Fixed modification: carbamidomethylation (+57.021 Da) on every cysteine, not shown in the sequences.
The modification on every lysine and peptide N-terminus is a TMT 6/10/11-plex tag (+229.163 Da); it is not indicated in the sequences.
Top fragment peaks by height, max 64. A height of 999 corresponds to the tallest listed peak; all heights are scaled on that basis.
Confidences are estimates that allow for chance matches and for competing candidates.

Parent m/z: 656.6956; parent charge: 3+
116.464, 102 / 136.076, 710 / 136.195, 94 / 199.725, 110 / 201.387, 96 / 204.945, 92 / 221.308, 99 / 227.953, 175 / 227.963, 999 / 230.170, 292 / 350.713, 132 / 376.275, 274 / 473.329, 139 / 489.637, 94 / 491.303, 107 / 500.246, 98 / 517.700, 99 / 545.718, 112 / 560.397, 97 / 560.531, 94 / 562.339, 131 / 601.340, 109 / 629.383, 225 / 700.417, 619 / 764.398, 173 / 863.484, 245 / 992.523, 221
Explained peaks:
y1	376.275
y2	491.303
y3	562.339
y5	764.398
b4	629.383
b5	700.417
b6	863.484
b7	992.523
a3	473.329
Imm-Y	136.076
whole tag	230.170
First choice: AISQAYEVLSDADK
Estimated confidence: 99%
Formula: C81[13C]8H144N18[15N]2O29
Theoretical neutral mass: 1967.0617 Da
Precursor mass error: +1.7 ppm
Backbone bonds with an ion: 8 of 13
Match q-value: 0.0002
Protein: DnaJ-like-2, isoform A (Droj2, Q9VFV9)

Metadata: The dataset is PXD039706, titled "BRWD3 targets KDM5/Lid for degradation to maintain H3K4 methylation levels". Origin (species): Drosophila melanogaster. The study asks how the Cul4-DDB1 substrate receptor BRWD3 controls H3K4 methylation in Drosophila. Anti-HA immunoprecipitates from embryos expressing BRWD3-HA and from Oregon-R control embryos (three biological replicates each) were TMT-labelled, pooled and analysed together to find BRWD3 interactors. The sample: material: embryos; time: 18-24 h after egg laying; extract: anti-HA immunoprecipitation; mixed conditions: BRWD3-HA IP and Oregon-R control IP, 3 replicates each. The peptides come from proteins digested with trypsin. Mass spectrometer Orbitrap Fusion, fragmentation HCD.